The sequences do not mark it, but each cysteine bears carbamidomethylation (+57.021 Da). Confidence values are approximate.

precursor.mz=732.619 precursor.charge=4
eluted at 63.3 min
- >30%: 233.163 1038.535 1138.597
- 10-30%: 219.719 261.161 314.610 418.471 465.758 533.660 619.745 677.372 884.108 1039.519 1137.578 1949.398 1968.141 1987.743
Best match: IFQQAVKDVGMDESEIVFVDWTKDK
Confidence: low, 60%
Measured neutral mass: 2926.447 Da
Fragment annotation: 233.163 -> a2, 261.161 -> b2, 465.758 -> b8^2, 677.372 -> y5, 1038.535 -> y8, 1137.578 -> y9

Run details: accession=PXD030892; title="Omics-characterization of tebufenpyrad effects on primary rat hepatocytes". Species of origin: Rattus norvegicus. Sample conditions: treatment: vehicle (DMSO); dose: 0 µM (1% DMSO); time: 24 h. The protease here was trypsin. MS used: Q Exactive.